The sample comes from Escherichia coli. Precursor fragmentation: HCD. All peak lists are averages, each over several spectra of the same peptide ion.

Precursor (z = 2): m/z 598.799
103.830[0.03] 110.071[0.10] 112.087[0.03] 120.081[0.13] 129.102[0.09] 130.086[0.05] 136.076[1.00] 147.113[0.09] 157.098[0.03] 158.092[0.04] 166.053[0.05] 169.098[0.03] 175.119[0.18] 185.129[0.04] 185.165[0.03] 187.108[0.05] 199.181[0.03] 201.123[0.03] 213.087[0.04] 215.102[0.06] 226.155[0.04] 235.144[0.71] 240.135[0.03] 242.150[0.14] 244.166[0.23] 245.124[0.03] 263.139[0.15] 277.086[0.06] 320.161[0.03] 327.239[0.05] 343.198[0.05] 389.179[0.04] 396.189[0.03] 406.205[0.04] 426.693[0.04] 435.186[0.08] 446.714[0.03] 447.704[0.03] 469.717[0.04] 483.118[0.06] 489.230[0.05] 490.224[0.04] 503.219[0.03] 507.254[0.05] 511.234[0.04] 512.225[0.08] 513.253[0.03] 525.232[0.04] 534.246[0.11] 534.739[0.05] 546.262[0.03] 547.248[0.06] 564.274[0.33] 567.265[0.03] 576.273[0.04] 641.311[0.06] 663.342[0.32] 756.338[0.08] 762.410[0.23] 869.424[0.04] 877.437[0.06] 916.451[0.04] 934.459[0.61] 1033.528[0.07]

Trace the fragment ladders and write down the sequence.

Converting the precursor at m/z 598.799 (2+) to neutral mass gives 1195.583 Da.

For the y series, read from the C-terminus and start from water plus a proton (19.018):
y1 175.119: +156.101 = R
y 406.205: +231.086 = a gap consistent with C + K, or C + Q
y 507.254: +101.049 = T
y 564.274: +57.020 = G
y 663.342: +99.068 = V
y 762.410: +99.068 = V
y 877.437: +115.027 = D
y 934.459: +57.022 = G
y 1033.528: +99.069 = V
From the last y ion up to MH+: 163.06 = Y

Starting from a proton (1.007), the b series reads from the N-terminus:
b2 263.139: +262.132 = a gap consistent with V + Y
b3 320.161: +57.022 = G
b4 435.186: +115.025 = D

These steps get as far as YVGDVVGT[231.086 Da]R, leaving the gaps open.

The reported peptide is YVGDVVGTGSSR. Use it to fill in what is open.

GSS weighs 231.086, for the gap of 231.086.
The peptide's calculated mass is 1195.583 Da.

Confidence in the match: 99%
Interpreted peaks: y1 at 175.12, y4 at 406.21, y5 at 507.25, y6 at 564.27, y7 at 663.34, y8 at 762.41, y9 at 877.44, y10 at 934.46, y11 at 1033.53, b2 at 263.14, b3 at 320.16, b4 at 435.19, y1-NH3 at 158.09, y4-NH3 at 389.18, y5-NH3 at 490.22, y6-H2O at 546.26, y6-NH3 at 547.25, y10-H2O at 916.45, a2 at 235.14, int. VG-CO at 129.10, int. VG at 157.10, int. DV-CO at 187.11, int. DV at 215.10, imm. R-NH3 at 112.09, imm. Y at 136.08